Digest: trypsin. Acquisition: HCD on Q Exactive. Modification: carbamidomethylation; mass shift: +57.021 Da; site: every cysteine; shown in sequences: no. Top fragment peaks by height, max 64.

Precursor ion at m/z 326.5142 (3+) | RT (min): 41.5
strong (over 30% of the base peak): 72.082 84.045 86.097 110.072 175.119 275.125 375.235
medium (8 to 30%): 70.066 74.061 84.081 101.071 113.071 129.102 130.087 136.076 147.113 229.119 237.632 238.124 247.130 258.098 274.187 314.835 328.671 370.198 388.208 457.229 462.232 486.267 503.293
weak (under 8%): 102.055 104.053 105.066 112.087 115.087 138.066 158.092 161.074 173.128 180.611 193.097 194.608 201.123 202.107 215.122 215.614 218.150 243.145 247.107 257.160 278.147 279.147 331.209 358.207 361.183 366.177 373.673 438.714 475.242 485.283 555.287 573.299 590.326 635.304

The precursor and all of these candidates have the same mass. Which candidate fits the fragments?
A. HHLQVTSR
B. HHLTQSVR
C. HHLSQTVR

Answer C: HHLSQTVR. Matched b and y ions by option: 6 for A, 7 for B and 11 for C.

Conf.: secure, 99%
Annotated peaks: imm L/I = 86.097; b_2 = 275.125; y_1 = 175.119; imm H = 110.072; y_3 = 375.235; imm Q-NH3 = 84.045; imm V = 72.082; b_3-H2O = 370.198; y_4-NH3 = 486.267; imm T = 74.061; imm Q = 101.071; b_4++ = 238.124; y_2 = 274.187; y_4 = 503.293; b_4-H2O++ = 229.119; b_3 = 388.208; b_4-H2O = 457.229; a_2 = 247.130; int(LS-CO) = 173.128; b_2++ = 138.066; y_1-NH3 = 158.092; y_2-NH3 = 257.160; y_5 = 590.326; y_5-NH3 = 573.299; b_3++ = 194.608; int(LS) = 201.123; y_4-H2O = 485.283; b_4 = 475.242; y_4-H2O++ = 243.145; y_3-NH3 = 358.207; imm R-NH3 = 112.087